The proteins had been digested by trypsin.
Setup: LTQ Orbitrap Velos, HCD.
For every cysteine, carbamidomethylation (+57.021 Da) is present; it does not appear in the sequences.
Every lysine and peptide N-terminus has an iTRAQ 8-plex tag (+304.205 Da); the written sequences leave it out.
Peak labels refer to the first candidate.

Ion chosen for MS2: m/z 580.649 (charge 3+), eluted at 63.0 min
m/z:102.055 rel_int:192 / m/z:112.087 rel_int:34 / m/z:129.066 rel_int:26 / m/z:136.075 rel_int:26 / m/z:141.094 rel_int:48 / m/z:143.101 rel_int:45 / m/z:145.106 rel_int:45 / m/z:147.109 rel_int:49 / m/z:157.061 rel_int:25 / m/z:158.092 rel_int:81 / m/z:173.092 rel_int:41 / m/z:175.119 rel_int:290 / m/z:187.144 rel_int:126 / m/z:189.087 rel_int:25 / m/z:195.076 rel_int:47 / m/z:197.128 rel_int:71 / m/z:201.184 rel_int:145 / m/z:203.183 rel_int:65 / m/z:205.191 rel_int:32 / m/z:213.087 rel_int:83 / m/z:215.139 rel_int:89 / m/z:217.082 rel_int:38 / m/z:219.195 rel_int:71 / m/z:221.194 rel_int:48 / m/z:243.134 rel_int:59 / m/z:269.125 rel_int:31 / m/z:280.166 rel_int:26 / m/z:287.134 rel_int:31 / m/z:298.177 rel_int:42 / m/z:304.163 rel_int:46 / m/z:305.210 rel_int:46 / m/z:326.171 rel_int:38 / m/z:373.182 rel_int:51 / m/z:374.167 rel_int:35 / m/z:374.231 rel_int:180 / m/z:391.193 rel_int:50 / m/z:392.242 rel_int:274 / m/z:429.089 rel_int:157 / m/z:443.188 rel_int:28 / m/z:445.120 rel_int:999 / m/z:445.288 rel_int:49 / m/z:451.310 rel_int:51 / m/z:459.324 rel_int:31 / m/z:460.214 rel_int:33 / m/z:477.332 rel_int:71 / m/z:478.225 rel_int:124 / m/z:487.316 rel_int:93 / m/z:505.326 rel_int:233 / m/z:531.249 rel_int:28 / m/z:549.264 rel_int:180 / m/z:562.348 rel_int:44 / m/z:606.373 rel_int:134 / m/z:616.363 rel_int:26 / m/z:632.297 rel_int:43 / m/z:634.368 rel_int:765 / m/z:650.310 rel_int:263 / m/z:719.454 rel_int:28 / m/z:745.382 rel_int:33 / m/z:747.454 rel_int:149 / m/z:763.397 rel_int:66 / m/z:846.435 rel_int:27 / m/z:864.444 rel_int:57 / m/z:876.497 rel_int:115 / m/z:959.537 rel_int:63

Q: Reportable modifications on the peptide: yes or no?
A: No, nothing to report.

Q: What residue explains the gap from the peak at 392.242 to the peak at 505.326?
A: The match is leucine or isoleucine (L/I): gap 113.084, residue mass 113.084.

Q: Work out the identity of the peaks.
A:
immonium E	102.055
immonium R-NH3	112.087
y1-NH3	158.092
internal TA	173.092
y1	175.119
internal TL-CO	187.144
internal SE-CO	189.087
internal TL-H2O	197.128
internal TL	215.139
internal SE	217.082
internal LE	243.134
y2-NH3	287.134
y2	304.163
intact tag	305.210
y3-H2O	373.182
y3-NH3	374.167
y3	391.193
b1	392.242
y4-H2O	460.214
a2	477.332
y4	478.225
b2-H2O	487.316
b2	505.326
y5-H2O	531.249
y5	549.264
a3	606.373
b3-H2O	616.363
y6-H2O	632.297
b3	634.368
y6	650.310
a4	719.454
y7-H2O	745.382
b4	747.454
y7	763.397
y8-H2O	846.435
y8	864.444
b5	876.497
b6-H2O	959.537

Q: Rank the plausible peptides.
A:
1. SLEIETLTASSER, probability 0.99

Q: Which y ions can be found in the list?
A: y1, y2, y3, y4, y5, y6, y7 and y8.

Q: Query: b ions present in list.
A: b1, b2, b3, b4 and b5.

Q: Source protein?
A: Zinc finger protein 654 (Zfp654, D3ZMK5, Rattus norvegicus), residues 637 to 649.